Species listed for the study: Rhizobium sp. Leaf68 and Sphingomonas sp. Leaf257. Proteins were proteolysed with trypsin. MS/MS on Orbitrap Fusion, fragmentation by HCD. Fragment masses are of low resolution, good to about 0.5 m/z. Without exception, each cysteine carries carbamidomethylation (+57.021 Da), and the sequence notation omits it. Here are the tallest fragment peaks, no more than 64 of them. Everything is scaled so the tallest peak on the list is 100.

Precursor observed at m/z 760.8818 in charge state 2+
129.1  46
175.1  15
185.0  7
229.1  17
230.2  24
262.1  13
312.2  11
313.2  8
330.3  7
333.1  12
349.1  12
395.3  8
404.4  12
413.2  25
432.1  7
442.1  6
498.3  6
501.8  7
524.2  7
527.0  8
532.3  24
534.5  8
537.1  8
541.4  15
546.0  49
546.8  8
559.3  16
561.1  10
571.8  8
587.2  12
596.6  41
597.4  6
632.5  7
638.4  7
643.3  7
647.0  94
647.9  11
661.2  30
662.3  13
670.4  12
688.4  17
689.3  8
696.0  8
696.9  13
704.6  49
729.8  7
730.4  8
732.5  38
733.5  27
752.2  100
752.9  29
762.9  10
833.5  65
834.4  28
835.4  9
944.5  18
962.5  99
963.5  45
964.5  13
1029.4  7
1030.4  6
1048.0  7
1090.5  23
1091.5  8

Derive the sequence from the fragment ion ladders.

The 2+ precursor ion, m/z 760.8818, has neutral mass 1519.749 Da.

y series from the C-terminal end, starting value H2O + H+ (19.018):
y1 175.1: +156.1 = R
y2 262.1: +87.0 = S
y3 333.1: +71.0 = A
y4 404.4: +71.3 = A
y5 532.3: +127.9 = K/Q
y6 661.2: +128.9 = E
y7 732.5: +71.3 = A
y8 833.5: +101.0 = T
y9 962.5: +129.0 = E
y10 1090.5: +128.0 = K/Q
Step from the last y ion to MH+: 430.3 = a gap that this step does not resolve

The b-ion series, read from the N-terminus, with a start of 1.007 (one proton):
b2 229.1: +228.1 = a gap that fits D + L/I, or E + V, or M + P, or N + N (order open)
b3 330.3: +101.2 = T
b5 559.3: +229.0 = a gap that fits D + N, or K/Q + T (order open)
b6 688.4: +129.1 = E

Given the precursor mass, the b ion at 330.3 and the y ion at 1090.5 break bonds that are 101.0 apart: T

What the steps support is [gap 228.1]TT(K/Q)ETAE(K/Q)AASR; they leave the rest open.

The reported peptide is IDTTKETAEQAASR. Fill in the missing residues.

ID accounts for the 228.1 gap (calc. 228.111).
The peptide's calculated mass is 1519.748 Da.

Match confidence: firm
Ions assigned:
m/z 752.2: parent-H2O²⁺
m/z 962.5: y9
m/z 647.0: y12²⁺
m/z 833.5: y8
m/z 704.6: y13²⁺
m/z 546.0: y10²⁺
m/z 963.5: y9+i
m/z 596.6: y11²⁺
m/z 732.5: y7
m/z 661.2: y6
m/z 834.4: y8+i
m/z 413.2: b4-H2O
m/z 532.3: y5
m/z 1090.5: y10
m/z 944.5: y9-H2O
m/z 688.4: b6
m/z 229.1: b2
m/z 559.3: b5
m/z 541.4: b5-H2O
m/z 175.1: y1
m/z 662.3: y6+i
m/z 262.1: y2
m/z 404.4: y4
m/z 333.1: y3
m/z 670.4: b6-H2O
m/z 312.2: b3-H2O
m/z 395.3: b7²⁺
m/z 1091.5: y10+i
m/z 689.3: b6+i
m/z 643.3: y6-H2O
m/z 330.3: b3